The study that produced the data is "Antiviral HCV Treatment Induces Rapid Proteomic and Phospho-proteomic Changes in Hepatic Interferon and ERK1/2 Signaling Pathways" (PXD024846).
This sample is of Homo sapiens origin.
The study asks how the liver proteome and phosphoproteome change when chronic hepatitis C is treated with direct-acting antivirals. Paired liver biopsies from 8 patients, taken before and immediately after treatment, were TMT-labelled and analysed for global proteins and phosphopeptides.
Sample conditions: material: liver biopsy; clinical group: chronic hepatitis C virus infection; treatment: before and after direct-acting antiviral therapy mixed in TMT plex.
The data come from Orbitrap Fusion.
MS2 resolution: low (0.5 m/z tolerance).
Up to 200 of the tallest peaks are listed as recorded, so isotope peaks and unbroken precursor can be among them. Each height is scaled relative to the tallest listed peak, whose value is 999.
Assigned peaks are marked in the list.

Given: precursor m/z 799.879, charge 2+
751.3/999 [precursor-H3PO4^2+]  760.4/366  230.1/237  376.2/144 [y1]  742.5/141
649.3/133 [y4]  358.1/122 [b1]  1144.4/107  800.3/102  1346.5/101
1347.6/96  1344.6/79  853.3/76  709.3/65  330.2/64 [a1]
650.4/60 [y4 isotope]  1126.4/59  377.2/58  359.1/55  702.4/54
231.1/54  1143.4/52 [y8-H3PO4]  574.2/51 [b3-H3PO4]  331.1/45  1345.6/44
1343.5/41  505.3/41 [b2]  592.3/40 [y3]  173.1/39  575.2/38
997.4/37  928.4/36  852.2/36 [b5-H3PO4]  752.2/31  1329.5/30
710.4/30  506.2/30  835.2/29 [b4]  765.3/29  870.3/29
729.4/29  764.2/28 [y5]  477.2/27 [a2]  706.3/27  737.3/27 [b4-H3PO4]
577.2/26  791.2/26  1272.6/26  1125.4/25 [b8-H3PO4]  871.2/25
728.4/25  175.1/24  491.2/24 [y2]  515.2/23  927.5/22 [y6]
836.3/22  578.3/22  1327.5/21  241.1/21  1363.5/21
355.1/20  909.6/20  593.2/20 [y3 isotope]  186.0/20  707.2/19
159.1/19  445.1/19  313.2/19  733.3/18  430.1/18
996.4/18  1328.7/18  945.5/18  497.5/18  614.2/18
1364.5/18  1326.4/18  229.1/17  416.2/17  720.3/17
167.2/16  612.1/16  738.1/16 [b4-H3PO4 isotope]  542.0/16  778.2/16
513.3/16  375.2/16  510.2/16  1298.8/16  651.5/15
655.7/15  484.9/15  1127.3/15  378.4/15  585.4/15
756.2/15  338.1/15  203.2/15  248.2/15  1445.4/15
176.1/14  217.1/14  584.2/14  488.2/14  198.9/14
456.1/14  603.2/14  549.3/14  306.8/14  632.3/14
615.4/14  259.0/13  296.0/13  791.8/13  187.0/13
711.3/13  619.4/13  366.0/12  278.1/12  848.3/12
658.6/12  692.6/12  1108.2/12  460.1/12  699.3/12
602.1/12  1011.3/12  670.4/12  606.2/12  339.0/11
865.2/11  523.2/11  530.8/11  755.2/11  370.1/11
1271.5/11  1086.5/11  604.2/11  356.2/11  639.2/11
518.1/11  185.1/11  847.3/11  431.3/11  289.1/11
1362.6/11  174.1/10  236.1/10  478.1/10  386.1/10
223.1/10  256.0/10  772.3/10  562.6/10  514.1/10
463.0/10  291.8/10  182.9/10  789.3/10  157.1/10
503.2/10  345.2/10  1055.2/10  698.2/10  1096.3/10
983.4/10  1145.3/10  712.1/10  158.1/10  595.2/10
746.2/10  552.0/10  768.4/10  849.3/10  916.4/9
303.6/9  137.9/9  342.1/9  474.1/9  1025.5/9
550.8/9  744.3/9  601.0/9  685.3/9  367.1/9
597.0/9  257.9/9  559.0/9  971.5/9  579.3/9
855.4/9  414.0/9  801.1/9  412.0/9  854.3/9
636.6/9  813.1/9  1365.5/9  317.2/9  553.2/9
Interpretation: (tmt)-QFS(ph)YDGTDK(tmt) (moderate, 75%); (tmt)-QFSYDGT(ph)DK(tmt) (very weak, 20%)